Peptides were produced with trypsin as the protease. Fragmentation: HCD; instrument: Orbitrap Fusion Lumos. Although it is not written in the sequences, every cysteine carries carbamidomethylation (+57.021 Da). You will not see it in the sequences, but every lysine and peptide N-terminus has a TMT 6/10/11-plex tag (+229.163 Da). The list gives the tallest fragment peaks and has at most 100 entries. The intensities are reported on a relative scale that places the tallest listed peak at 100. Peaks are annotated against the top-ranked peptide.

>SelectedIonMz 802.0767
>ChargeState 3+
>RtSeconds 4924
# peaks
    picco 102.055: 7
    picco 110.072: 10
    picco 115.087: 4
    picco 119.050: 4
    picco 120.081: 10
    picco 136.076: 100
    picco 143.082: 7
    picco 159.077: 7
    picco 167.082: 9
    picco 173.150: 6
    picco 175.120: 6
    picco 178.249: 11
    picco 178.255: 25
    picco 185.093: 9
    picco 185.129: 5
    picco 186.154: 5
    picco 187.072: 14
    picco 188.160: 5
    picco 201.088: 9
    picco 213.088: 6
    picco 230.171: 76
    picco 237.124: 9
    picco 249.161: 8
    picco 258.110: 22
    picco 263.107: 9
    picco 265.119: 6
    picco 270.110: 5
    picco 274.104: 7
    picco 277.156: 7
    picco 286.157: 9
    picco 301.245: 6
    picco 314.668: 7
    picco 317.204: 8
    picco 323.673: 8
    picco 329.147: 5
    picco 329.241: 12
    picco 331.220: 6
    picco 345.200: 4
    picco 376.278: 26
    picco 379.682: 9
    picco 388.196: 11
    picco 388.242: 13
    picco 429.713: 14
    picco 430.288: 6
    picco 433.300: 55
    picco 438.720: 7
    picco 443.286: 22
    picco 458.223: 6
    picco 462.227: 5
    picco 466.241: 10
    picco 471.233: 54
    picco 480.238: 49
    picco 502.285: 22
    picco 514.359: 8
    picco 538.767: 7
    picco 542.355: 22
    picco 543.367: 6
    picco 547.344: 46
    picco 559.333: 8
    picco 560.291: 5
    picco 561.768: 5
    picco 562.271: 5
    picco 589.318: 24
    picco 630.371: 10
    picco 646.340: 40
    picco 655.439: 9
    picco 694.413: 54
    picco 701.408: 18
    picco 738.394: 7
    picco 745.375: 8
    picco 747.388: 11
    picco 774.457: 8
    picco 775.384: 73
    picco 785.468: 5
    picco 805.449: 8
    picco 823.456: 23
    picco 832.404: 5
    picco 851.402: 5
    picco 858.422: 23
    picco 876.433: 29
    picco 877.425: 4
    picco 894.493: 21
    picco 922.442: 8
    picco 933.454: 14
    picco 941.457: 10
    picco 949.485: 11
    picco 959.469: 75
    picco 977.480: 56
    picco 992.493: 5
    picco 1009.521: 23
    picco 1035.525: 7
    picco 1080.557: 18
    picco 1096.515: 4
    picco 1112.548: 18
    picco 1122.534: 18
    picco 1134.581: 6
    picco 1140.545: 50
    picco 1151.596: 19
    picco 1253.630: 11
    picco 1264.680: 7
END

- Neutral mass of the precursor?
  The m/z less the proton mass (1.00728), all multiplied by 3, is 2403.208 Da.

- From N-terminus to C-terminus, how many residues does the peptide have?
  It has 19 residues.

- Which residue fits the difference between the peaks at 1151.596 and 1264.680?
  Observed 113.084, residue mass 113.084, matched to leucine or isoleucine (L/I).

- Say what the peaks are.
  376.278 y1 +K; 433.300 y2 +G; 547.344 y3 +N; 694.413 y4 +F; 823.456 y5 +E; 894.493 y6 +A; 1009.521 y7 +D; 1080.557 y8 +A; 1151.596 y9 +A; 1264.680 y10 +I; 317.204 b1 +S; 388.242 b2 +A; 502.285 b3 +N; 589.318 b4 +S; 646.340 b5 +G; 775.384 b6 +E; 876.433 b7 +T; 977.480 b8 +T; 1140.545 b9 +Y; 1253.630 b10 +I; 805.449 y5-H2O; 992.493 y7-NH3; 858.422 b7-H2O; 959.469 b8-H2O; 1122.534 b9-H2O; 747.388 a6; 949.485 a8; 1112.548 a9; 115.087 internal-AA-CO; 143.082 internal-AA; 159.077 internal-GE-CO; 185.129 internal-IA; 187.072 internal-GE; 201.088 internal-AE; 237.124 internal-TY-CO; 249.161 internal-YI-CO; 258.110 internal-AAD; 265.119 internal-TY; 274.104 internal-SGE; 277.156 internal-YI; 329.147 internal-AADA; 102.055 imm E; 120.081 imm F; 136.076 imm Y; 230.171 intact tag

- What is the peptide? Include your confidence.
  {"SANSGETTYIAADAEFNGK": 0.99}

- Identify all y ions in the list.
  y1, y2, y3, y4, y5, y6, y7, y8, y9 and y10.

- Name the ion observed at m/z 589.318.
  m/z 589.318 is due to b4, that is, the first 4 residues (SANS), charge 1+.